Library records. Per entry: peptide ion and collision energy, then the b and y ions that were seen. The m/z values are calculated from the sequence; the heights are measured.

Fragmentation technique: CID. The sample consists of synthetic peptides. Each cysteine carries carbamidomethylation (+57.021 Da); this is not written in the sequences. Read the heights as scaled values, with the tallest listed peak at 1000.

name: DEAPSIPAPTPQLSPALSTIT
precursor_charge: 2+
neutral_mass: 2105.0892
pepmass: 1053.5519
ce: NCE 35
mz: [1493.821, 613.283, 1325.731, 979.473, 1127.631, 781.373, 1404.701, 702.403, 1317.668, 1685.875, 789.435, 1606.905, 413.167, 500.199, 878.425, 1572.790, 1790.990, 421.229, 902.519]
h: [1000, 714, 310, 262, 262, 190, 167, 143, 119, 119, 71, 71, 48, 48, 48, 48, 48, 24, 24]
ann: ["y15", "b6", "y13", "b10", "y11", "b8", "b14", "y7", "b13", "b17", "y8", "y16", "b4", "b5", "b9", "b16", "y18", "y4", "y9"]

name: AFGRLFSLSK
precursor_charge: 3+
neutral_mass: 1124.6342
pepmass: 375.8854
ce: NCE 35
mz: [454.272, 527.806, 219.113, 346.698, 434.261]
h: [1000, 100, 80, 30, 30]
ann: ["y8^2", "y9^2", "b2", "b6^2", "y4"]

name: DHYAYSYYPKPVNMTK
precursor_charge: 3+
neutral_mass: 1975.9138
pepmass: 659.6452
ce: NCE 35
mz: [862.921, 781.390, 914.513, 745.871, 689.365, 253.093, 650.257, 457.760, 416.156, 915.911, 1063.416, 487.194, 539.292, 865.388, 900.352, 737.289, 1077.576, 532.211, 644.785, 664.339, 799.867, 409.234, 620.823, 817.460]
h: [1000, 470, 180, 170, 160, 150, 150, 100, 90, 90, 80, 40, 40, 40, 40, 30, 30, 20, 20, 20, 20, 10, 10, 10]
ann: ["y14^2", "y13^2", "y8", "y12^2", "y6", "b2", "b5", "y8^2", "b3", "b15^2", "b8", "b4", "y9^2", "b14^2", "b7", "b6", "y9", "b8^2", "b10^2", "y11^2", "b13^2", "y7^2", "y10^2", "y7"]

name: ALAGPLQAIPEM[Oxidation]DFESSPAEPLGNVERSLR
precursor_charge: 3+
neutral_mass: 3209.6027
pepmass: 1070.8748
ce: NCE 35
mz: [1188.560, 1280.621, 1245.103, 1344.650, 835.504, 1449.719, 651.382, 722.420, 944.482, 570.828, 1478.229, 523.324, 719.394, 1513.748, 1043.596, 410.240, 635.349, 806.426, 1001.995, 1140.648, 870.947]
h: [1000, 340, 280, 120, 110, 80, 70, 70, 70, 60, 50, 40, 40, 40, 30, 20, 20, 20, 20, 20, 10]
ann: ["y21^2", "y23^2", "y22^2", "y24^2", "b9", "y26^2", "b7", "b8", "y17^2", "y10^2", "y27^2", "b6", "y13^2", "y28^2", "y9", "b5", "y11^2", "y15^2", "y18^2", "y10", "y16^2"]

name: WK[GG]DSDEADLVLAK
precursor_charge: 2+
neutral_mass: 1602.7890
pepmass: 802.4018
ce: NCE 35
mz: [1175.579, 1060.552, 429.224, 709.362, 1061.417, 543.386, 729.451, 1273.570, 746.310, 858.493, 331.234, 544.251, 973.520, 430.302, 658.413, 1386.654, 1174.501, 587.754, 875.353, 1457.691, 637.288, 946.390, 631.283, 693.830, 1417.717, 531.212]
h: [1000, 210, 150, 150, 140, 130, 130, 130, 120, 120, 100, 100, 90, 80, 60, 60, 50, 40, 40, 40, 30, 30, 20, 20, 20, 10]
ann: ["y11", "y10", "b2", "y12^2", "b8", "y5", "y7", "b10", "b5", "y8", "y3", "b3", "y9", "y4", "y6", "b11", "b9", "b9^2", "b6", "b12", "b10^2", "b7", "b4", "b11^2", "y12", "b8^2"]

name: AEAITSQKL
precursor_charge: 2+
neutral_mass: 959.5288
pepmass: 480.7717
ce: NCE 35
mz: [576.335, 760.456, 201.087, 385.208, 272.124, 689.419, 415.224, 829.441, 445.253, 475.287, 701.346, 260.197, 486.256, 388.255, 573.288, 380.732, 345.213]
h: [1000, 990, 610, 540, 420, 370, 350, 270, 240, 200, 160, 150, 60, 50, 50, 40, 30]
ann: ["y5", "y7", "b2", "b4", "b3", "y6", "b8^2", "b8", "y8^2", "y4", "b7", "y2", "b5", "y3", "b6", "y7^2", "y6^2"]